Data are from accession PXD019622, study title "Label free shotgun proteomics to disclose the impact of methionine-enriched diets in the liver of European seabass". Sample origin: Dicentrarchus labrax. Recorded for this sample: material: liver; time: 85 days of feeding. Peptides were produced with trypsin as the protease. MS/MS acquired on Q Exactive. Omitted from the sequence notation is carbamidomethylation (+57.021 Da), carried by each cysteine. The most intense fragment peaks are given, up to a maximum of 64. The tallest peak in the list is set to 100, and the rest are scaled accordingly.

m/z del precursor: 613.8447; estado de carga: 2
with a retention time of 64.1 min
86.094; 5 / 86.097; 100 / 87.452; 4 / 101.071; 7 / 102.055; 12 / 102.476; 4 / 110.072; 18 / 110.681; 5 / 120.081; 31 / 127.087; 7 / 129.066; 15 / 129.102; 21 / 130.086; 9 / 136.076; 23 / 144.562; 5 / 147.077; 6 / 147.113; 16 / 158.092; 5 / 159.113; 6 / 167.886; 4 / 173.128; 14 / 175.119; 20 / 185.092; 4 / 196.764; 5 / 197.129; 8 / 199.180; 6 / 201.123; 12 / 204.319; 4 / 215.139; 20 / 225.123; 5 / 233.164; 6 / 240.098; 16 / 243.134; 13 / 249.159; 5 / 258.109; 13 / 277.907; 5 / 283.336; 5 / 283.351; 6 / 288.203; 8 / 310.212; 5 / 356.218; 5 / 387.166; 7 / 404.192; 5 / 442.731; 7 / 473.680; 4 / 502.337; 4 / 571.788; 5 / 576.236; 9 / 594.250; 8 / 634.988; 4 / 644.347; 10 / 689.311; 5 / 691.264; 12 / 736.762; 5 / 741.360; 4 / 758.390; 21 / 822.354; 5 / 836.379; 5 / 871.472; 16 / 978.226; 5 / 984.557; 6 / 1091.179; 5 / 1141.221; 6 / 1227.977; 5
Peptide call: ELLLNNNQLR 99%
Calculated monoisotopic mass: 1225.6779 Da
Bonds covered: 6 of 9
Protein: poly(A)-specific ribonuclease (LOC127374374, A0A8P4G5Y7)
Location: 101-110
Residues the ladder does not order: E1-L2, N6-Q8
Marked peaks:
86.094; 5 ? / 86.097; 100 L/I immonium / 87.452; 4 ? / 101.071; 7 Q immonium / 102.055; 12 a1+ / 102.476; 4 ? / 110.072; 18 ? / 110.681; 5 ? / 120.081; 31 ? / 127.087; 7 ? / 129.066; 15 ? / 129.102; 21 ? / 130.086; 9 ? / 136.076; 23 ? / 144.562; 5 ? / 147.077; 6 ? / 147.113; 16 ? / 158.092; 5 y1-NH3+ / 159.113; 6 ? / 167.886; 4 ? / 173.128; 14 ? / 175.119; 20 y1+ / 185.092; 4 ? / 196.764; 5 ? / 197.129; 8 ? / 199.180; 6 ? / 201.123; 12 ? / 204.319; 4 ? / 215.139; 20 a2+ / 225.123; 5 b2-H2O+ / 233.164; 6 ? / 240.098; 16 ? / 243.134; 13 b2+ / 249.159; 5 ? / 258.109; 13 ? / 277.907; 5 ? / 283.336; 5 ? / 283.351; 6 ? / 288.203; 8 y2+ / 310.212; 5 ? / 356.218; 5 b3+ / 387.166; 7 ? / 404.192; 5 ? / 442.731; 7 ? / 473.680; 4 ? / 502.337; 4 ? / 571.788; 5 ? / 576.236; 9 ? / 594.250; 8 ? / 634.988; 4 ? / 644.347; 10 y5+ / 689.311; 5 ? / 691.264; 12 ? / 736.762; 5 ? / 741.360; 4 y6-NH3+ / 758.390; 21 y6+ / 822.354; 5 ? / 836.379; 5 ? / 871.472; 16 y7+ / 978.226; 5 ? / 984.557; 6 y8+ / 1091.179; 5 ? / 1141.221; 6 ? / 1227.977; 5 ?